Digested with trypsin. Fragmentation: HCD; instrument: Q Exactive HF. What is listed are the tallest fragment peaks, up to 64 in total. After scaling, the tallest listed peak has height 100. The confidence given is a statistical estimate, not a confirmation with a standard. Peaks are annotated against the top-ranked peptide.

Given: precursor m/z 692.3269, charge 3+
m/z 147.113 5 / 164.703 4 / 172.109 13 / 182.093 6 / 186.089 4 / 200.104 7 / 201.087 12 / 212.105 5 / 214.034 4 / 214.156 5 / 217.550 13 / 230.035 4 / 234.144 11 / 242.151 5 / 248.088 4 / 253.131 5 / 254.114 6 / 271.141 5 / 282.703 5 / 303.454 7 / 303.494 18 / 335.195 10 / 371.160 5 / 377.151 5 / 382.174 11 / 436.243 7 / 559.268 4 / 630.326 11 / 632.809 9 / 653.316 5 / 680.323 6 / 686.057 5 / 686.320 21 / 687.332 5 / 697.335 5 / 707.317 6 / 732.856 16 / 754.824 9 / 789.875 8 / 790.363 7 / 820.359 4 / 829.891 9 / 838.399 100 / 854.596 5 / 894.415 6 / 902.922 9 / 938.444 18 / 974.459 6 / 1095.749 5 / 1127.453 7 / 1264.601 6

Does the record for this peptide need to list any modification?
The answer is no.

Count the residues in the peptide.
A total of 19 residues.

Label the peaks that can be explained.
147.113  y1
234.144  y2
335.195  y3
436.243  y4
1264.601  y11
632.809  y11++
697.335  y12++
732.856  y13++
789.875  y14++
838.399  y15++
902.922  y16++
938.444  y17++
200.104  b2
271.141  b3
820.359  b15++
829.891  y15-NH3++
894.415  y16-NH3++
182.093  b2-H2O
253.131  b3-H2O
254.114  b3-NH3
382.174  b4-H2O
754.824  b14-H2O++
172.109  a2
686.320  precursor-H2O+++
186.089  int. NA
201.087  int. AE
212.105  int. PN

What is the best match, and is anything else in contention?
QAAEPNAESENRNDLTTSK
ID confidence: confident, 99%
Runners-up: none in contention

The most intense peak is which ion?
The peak at m/z 838.399 comes from y15++, that is, the last 15 residues (PNAESENRNDLTTSK), charge 2+.

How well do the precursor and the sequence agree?
theoretical_mz=692.3260; error=+1.2 ppm.